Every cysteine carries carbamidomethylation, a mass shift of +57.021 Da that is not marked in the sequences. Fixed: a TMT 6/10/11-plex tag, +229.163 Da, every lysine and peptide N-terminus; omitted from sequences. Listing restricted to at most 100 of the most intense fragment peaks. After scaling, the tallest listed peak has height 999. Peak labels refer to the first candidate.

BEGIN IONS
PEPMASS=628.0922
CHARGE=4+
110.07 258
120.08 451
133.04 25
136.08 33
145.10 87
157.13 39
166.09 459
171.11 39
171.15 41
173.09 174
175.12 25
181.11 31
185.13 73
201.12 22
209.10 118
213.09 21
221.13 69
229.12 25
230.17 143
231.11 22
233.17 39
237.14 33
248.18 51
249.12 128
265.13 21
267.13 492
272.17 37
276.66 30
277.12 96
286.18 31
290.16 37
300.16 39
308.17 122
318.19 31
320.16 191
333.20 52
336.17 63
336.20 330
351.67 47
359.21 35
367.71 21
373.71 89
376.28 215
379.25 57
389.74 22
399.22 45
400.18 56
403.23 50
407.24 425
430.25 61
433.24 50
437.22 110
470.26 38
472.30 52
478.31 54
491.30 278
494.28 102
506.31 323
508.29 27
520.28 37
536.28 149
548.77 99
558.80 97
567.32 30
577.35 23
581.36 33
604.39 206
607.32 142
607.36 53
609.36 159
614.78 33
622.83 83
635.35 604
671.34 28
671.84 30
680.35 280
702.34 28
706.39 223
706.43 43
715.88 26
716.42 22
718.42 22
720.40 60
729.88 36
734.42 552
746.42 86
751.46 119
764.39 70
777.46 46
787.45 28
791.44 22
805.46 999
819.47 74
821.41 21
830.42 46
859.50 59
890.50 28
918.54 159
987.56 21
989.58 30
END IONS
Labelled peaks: y1 +K 376.28; y2 +D 491.30; y3 +L 604.39; y4 +F 751.46; b1 +E 359.21; b2 +L 472.30; b3 +H 609.36; b4 +H 746.42; b4^2 373.71; b5 +L 859.50; b5^2 430.25; b6 +Q 987.56; b6^2 494.28; b7^2 +E 558.80; b8^2 +Q 622.83; b9^2 +N(deam) 680.35; b10^2 +V 729.88; b12^2 +SN 830.42; b9-H2O^2 671.34; b9-NH3^2 671.84; b11-H2O^2 764.39; b12-H2O^2 821.41; a3 581.36; a4 718.42; imm H 110.07; imm F 120.08; cleaved tag 230.17
Possible identities: {"ELHHLQEQN(deam)VSNVFLDK": "90%"}
Mods: deamidation on N9
Formula: C106[13C]8H179N27[15N]2O34
Calculated monoisotopic mass: 2508.3378 Da
Organism: Mus musculus
Precursor neutral mass: 2508.340 Da
Stretches of unproven order: S11-N12

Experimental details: The biological source of the sample is Mus musculus. Conditions of this sample: strain: C57BL/6J; material: pancreatic islets.